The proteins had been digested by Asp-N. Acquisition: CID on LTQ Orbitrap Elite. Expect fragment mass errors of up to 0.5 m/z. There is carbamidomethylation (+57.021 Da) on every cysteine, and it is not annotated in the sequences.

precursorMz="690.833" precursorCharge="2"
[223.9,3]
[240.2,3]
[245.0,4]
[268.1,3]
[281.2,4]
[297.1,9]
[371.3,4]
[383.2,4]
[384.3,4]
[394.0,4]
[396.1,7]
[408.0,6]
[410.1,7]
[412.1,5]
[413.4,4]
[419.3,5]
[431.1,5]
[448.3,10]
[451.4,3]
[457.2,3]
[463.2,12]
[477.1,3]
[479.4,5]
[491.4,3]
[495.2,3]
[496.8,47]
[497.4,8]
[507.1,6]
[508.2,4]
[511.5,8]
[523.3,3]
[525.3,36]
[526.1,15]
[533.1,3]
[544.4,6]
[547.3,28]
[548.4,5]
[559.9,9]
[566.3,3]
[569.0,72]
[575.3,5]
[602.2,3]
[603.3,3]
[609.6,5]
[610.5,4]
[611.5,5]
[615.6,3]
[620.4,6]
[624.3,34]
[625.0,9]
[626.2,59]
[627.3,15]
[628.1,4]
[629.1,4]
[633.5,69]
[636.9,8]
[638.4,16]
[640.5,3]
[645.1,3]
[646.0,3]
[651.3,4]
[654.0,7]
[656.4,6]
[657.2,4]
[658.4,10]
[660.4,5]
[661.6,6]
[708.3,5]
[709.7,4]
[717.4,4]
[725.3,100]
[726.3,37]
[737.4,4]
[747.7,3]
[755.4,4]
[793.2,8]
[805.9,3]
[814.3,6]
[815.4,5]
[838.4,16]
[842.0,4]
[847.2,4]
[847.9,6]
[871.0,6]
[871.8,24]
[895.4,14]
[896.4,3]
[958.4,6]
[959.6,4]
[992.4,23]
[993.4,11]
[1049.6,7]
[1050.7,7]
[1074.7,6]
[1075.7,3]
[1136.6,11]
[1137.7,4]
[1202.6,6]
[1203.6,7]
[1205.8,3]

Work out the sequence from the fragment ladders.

The neutral mass of the precursor (m/z 690.833, 2+) is 1379.651 Da.

For the y series, read from the C-terminus and start from water plus a proton (19.018):
y(n) 463.2: +444.2 = residues not identified by this step
y(n) 626.2: +163.0 = Y
y(n) 725.3: +99.1 = V
y(n) 838.4: +113.1 = L/I
y(n) 895.4: +57.0 = G
y(n) 992.4: +97.0 = P
y(n) 1049.6: +57.2 = G
y(n) 1136.6: +87.0 = S
Step from the last y ion to MH+: 244.1 = perhaps D + E, or F + P, or L/I + M, or M(+15.99) + P (order unknown)

b-ion series, N-terminus onward, starting at 1.007 (a proton):
b2 245.0: +244.0 = perhaps D + E, or F + P, or L/I + M, or M(+15.99) + P (order unknown)
b(n) 755.4: +510.4 = residues not identified by this step
b(n) 1202.6: +447.2 = residues not identified by this step
MH+ - H2O - last b ion: 160.0 = C(+57.02)

Between the cleavages of b 1202.6 and y 463.2, by the precursor mass: 284.1 = perhaps F + H, or H + M(+15.99), or K/Q + R (order unknown)

So far the sequence reads {244.0}SGPGLVY{284.1}C, with masses in place of the unread parts. Read L as L or I.

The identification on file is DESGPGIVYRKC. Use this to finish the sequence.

244.0 Da is DE, whose residues add up to 244.070.
284.1 Da is RK, whose residues add up to 284.196.
The whole peptide comes to 1379.650 Da, against 1379.651 measured.

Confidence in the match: 99%
Fragment ions: 245.0 [b2]; 448.3 [y7++]; 463.2 [y3]; 496.8 [y8++]; 525.3 [y9++]; 559.9 [y10-H2O++]; 569.0 [y10++]; 624.3 [y11-H2O++]; 626.2 [y4]; 627.3 [y4 isotope]; 633.5 [y11++]; 708.3 [y5-NH3]; 725.3 [y5]; 726.3 [y5 isotope]; 737.4 [b8-H2O]; 755.4 [b8]; 838.4 [y6]; 895.4 [y7]; 896.4 [y7 isotope]; 992.4 [y8]; 993.4 [y8 isotope]; 1049.6 [y9]; 1136.6 [y10]; 1137.7 [y10 isotope]; 1202.6 [b11]